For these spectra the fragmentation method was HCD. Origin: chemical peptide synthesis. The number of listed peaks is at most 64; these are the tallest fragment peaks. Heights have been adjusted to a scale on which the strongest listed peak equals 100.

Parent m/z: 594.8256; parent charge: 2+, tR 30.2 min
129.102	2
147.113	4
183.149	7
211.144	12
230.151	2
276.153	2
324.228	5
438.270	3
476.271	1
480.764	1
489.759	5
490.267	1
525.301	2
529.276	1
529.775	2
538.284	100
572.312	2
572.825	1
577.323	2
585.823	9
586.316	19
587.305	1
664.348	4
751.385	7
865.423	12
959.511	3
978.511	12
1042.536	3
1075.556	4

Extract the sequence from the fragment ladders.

The precursor at m/z 594.8256 with charge 2+ has a neutral mass of 1187.637 Da.

y ladder, read from the C-terminal end, beginning with water plus a proton (19.018):
y1 147.113: +128.095 = K
y2 276.153: +129.040 = E
y4 476.271: +200.118 = possibly L/I + S, or T + V
y5 577.323: +101.052 = T
y6 664.348: +87.025 = S
y7 751.385: +87.037 = S
y8 865.423: +114.038 = N
y9 978.511: +113.088 = L/I
y10 1075.556: +97.045 = P
From the final y ion to the whole peptide (MH+): 113.09 = L/I

b ladder as read from the N-terminus, with a proton (1.007) as the base:
b2 211.144: +210.137 = possibly L/I + P
b3 324.228: +113.084 = L/I
b4 438.270: +114.042 = N
b5 525.301: +87.031 = S
b ion 1042.536: +517.235 = a gap (residues unknown)
Last b ion to whole peptide (MH+, less water): 128.10 = K

Together the steps give LPLNSST[200.118 Da]EK, with each open stretch written as its mass. Any L could be I.

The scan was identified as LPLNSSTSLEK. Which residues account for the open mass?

- SL: calculated 200.116, observed 200.118
The whole peptide comes to 1187.640 Da, against 1187.637 measured.

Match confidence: near certain
Ion assignments: {"129.10": "y1-H2O", "147.11": "y1", "183.15": "a2", "211.14": "b2", "276.15": "y2", "324.23": "b3", "438.27": "b4", "476.27": "y4", "489.76": "y9(2+)", "525.30": "b5", "529.28": "y10-H2O(2+)", "529.78": "y10-NH3(2+)", "538.28": "y10(2+)", "577.32": "y5", "585.82": "precursor-H2O(2+)", "586.32": "precursor-NH3(2+)", "664.35": "y6", "751.39": "y7", "865.42": "y8", "978.51": "y9", "1042.54": "b10", "1075.56": "y10"}